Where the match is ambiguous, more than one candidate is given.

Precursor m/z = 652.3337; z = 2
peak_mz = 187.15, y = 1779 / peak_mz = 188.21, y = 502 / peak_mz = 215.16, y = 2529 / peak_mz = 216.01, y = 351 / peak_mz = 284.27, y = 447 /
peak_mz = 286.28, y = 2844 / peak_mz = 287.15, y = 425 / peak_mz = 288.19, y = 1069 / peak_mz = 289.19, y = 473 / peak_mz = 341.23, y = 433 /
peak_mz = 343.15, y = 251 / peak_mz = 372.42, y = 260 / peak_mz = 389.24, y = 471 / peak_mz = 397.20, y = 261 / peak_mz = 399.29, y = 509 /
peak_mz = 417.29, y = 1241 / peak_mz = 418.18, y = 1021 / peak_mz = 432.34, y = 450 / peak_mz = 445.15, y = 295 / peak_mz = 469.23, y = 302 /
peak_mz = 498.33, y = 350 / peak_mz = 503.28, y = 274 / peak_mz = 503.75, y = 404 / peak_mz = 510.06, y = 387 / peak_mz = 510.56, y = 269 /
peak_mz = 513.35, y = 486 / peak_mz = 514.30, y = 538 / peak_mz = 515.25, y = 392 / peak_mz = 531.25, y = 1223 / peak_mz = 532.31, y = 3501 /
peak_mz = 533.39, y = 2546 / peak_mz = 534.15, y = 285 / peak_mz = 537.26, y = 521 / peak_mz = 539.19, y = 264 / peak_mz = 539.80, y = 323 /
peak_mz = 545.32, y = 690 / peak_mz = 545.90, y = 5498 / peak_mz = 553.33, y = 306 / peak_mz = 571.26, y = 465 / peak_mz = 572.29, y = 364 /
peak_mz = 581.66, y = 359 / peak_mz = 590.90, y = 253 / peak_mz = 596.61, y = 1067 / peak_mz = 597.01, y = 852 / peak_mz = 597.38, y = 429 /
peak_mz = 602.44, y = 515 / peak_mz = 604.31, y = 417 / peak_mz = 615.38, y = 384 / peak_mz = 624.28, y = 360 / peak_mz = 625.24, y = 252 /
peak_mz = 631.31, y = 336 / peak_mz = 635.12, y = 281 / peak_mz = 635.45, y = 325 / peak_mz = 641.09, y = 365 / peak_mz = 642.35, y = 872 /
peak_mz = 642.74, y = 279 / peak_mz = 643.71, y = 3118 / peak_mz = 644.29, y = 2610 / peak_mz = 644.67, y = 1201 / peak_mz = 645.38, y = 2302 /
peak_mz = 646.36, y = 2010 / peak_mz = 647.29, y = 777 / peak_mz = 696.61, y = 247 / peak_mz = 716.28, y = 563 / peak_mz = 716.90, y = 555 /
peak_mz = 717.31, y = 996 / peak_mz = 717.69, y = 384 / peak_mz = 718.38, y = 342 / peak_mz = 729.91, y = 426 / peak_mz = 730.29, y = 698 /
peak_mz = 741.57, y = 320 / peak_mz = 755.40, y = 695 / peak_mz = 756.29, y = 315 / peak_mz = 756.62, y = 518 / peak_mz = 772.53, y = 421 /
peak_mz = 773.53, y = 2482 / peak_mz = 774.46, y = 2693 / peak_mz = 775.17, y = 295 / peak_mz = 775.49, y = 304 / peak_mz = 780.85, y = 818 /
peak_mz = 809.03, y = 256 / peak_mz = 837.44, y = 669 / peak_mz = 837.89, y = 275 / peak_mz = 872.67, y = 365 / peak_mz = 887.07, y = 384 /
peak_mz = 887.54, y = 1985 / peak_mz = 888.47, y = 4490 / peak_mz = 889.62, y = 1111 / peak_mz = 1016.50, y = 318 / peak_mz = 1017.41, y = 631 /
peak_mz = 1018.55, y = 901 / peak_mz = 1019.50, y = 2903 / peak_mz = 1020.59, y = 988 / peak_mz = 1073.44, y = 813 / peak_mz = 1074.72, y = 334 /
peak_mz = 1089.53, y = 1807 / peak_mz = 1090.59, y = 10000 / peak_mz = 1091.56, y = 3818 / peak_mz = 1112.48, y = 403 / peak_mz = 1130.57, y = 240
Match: TIAMNGALDELR
Confidence: 99%
Also possible: none found
Modifications: none; Monoisotopic mass: 1302.6602 Da; Precursor mass error: -5.6 ppm; Bond coverage: 7 of 11; Protein: Uncharacterized protein (AB1Y20_006772, A0AB34IZT4); Protein positions: 138-149
Assigned peaks: y2 at 288.19; y4 at 532.31; y5 at 645.38; y7 at 773.53; y8 at 887.54; y9 at 1018.55; y10 at 1089.53; b2 at 215.16; b3 at 286.28; b5 at 531.25; b8 at 772.53; b10 at 1016.50; b5-H2O at 513.35; b6-NH3 at 571.26; b7-NH3 at 642.35; b11-NH3 at 1112.48; a2 at 187.15; a4 at 389.24; a5 at 503.28; a7 at 631.31; y3 or b4 at 417.29; precursor-H2O(2+) at 643.71

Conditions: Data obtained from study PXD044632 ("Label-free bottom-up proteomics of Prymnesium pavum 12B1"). Source species: Prymnesium parvum. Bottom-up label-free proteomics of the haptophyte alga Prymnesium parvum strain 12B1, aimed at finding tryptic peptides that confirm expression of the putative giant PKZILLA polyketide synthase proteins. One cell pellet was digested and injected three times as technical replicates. Sample details: strain: 12B1; material: lyophilized cell pellet; extract: tryptic peptides (urea/SDS lysate). Cleavage enzyme: trypsin. Acquisition: CID on Orbitrap Fusion. The fragment scans are low resolution (about ±0.5 m/z).